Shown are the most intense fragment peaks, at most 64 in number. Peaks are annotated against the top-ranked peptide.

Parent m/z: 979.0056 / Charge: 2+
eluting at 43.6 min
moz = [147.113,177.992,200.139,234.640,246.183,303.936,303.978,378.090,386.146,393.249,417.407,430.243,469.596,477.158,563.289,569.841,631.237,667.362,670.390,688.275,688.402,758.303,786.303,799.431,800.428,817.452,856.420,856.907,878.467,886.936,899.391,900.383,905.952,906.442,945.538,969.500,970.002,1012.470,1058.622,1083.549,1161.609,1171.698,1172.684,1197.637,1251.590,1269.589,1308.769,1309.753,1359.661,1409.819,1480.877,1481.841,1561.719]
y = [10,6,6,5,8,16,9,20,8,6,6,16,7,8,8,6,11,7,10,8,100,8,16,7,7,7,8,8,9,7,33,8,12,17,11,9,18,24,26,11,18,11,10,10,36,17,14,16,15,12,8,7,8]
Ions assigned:
y1 +K 147.113
y2 +V 246.183
y3 +F 393.249
y6 +PPT 688.402
y7 +E 817.452
y8 +K 945.538
y9 +L 1058.622
y10 +L 1171.698
y11 +H 1308.769
y12 +T 1409.819
b3 +C(cam)GC(cam) 378.090
b4 +V 477.158
b7 +ATH 786.303
b8 +L 899.391
b9 +L 1012.470
b15(2+) 856.420
b16(2+) +V 905.952
y6-H2O 670.390
y7-H2O 799.431
b6-H2O 631.237
b11-H2O 1251.590
a7 758.303
parent-H2O(2+) 970.002
ID: C(cam)GC(cam)VATHLLKEPPTFVK [0.99]
Elemental formula: C87H141N23O24S2
Error: +0.3 ppm
Backbone bonds with an ion: 12 of 16
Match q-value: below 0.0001
Taxon: Mus musculus

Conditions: Sample source (organism): Mus musculus. Proteins were digested with trypsin. Instrument and fragmentation method: Q Exactive HF, HCD.